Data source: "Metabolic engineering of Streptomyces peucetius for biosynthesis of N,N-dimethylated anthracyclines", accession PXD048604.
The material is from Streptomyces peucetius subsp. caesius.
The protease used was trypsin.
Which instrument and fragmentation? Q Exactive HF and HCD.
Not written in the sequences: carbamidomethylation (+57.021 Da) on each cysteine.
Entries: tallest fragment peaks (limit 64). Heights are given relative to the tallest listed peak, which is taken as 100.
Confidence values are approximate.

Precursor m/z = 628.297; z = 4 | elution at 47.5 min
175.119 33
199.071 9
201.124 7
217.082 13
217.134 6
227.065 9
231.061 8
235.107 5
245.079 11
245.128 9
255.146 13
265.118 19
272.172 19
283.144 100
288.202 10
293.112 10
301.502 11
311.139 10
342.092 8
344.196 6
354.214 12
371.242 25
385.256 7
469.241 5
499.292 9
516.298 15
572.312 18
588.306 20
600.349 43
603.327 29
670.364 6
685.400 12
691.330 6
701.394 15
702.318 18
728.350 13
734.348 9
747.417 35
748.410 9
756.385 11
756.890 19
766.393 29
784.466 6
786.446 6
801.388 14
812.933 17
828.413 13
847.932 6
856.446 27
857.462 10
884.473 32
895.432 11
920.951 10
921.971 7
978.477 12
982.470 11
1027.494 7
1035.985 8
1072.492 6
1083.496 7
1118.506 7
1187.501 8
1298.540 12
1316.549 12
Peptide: FYEDDESIGDRLADHFTQPVR
Certainty: confident
Modifications: none
Molecular formula: C110H160N30O38
Explained intensity: 56%
Bond coverage: 14 of 20
Order not shown by the fragments: F1-Y2, G9-D10, R11-D14, P19-V20
Annotated peaks: 175.119: y1 | 371.242: y3 | 499.292: y4 | 600.349: y5 | 747.417: y6 | 884.473: y7 | 670.364: y11++ | 756.385: y13++ | 812.933: y14++ | 856.446: y15++ | 920.951: y16++ | 978.477: y17++ | 1035.985: y18++ | 311.139: b2 | 354.214: y3-NH3 | 982.470: y8-NH3 | 847.932: y15-NH3++ | 1027.494: y18-NH3++ | 283.144: a2 | 199.071: internal ES-H2O | 201.124: internal SI | 217.082: internal ES | 227.065: internal ED-H2O | 231.061: internal DD | 245.079: internal ED | 265.118: internal YE-CO | 293.112: internal YE | 756.890: y13++ 13C
Apparently also in the isolation window: KGSGEGWVTSEYSMLPR, 3+, precursor 628.64. Ions: 272.172: y2 | 385.256: y3 | 516.298: y4 | 603.327: y5 | 702.318: b7 | 766.393: y6 | 801.388: b8 | 895.432: y7 | 1118.506: b11